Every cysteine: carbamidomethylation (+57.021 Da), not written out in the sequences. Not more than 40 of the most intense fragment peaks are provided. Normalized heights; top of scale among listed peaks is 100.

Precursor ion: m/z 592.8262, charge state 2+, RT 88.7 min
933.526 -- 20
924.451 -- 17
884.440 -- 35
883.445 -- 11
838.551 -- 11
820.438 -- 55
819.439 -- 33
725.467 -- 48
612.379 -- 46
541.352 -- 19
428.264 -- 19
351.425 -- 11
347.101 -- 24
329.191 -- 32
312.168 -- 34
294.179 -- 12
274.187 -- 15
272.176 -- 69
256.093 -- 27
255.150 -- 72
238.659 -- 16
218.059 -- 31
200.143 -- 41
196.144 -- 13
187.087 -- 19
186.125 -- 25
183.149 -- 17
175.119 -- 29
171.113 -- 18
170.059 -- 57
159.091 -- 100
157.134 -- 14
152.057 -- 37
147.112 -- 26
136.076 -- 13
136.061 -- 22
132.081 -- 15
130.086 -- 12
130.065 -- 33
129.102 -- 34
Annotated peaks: 175.119: y1+ | 218.059: b2+ | 312.168: y3-NH3+ | 329.191: y3+ | 347.101: b3+ | 428.264: y4+ | 541.352: y5+ | 612.379: y6+ | 725.467: y7+ | 838.551: y8+
Proposed peptide: GCEILAIVPGR (very high, 99%)
Modified residues: only the fixed ones
Mass error: -0.4 ppm
Bonds covered: 8 of 10
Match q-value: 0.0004
Species: Cupriavidus metallidurans
Measured neutral mass: 1183.638 Da

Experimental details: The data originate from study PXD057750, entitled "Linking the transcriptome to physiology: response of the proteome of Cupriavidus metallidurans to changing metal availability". This one is from Cupriavidus metallidurans CH34. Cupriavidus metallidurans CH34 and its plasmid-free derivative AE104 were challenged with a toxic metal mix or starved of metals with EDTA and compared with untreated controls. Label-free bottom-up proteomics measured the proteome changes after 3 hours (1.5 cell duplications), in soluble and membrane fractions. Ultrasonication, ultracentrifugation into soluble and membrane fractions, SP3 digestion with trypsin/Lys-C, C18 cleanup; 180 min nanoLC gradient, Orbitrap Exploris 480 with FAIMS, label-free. Experimental condition: medium: Tris-buffered mineral salt medium with sodium gluconate. The protease used was trypsin. Acquired on Orbitrap Exploris 480 with HCD.